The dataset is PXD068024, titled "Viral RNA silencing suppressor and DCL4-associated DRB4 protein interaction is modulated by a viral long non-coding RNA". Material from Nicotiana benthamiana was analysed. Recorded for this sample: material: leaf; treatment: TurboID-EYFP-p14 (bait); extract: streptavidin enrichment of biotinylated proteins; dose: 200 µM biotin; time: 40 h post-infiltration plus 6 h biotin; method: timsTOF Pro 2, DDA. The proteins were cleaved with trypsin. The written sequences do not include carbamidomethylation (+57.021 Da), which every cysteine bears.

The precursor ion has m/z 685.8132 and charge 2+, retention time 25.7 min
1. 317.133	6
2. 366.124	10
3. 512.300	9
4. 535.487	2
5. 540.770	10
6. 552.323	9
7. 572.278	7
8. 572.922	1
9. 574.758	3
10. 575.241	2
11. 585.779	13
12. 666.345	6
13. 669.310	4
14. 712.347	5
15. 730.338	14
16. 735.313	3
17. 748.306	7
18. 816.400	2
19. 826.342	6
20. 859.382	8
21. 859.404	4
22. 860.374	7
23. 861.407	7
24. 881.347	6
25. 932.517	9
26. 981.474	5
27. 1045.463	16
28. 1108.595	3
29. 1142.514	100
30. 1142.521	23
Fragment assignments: {"730.338": "y6+", "859.382": "y7+ +E", "1045.463": "y8+ +W", "1142.521": "y9+ +P", "666.345": "y6-CH4SO+", "712.347": "y6-H2O+", "981.474": "y8-CH4SO+"}
Top hit: DIPWETYM(ox)ATK
Assignment confidence: fairly high
Mods: oxidation on M8; Chemical formula: C62H91N13O20S; Matched intensity: 25%; Bond coverage: 4 of 10; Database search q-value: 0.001; Neutral mass: 1369.612 Da; Residues the ladder does not order: D1-I2, T6-K11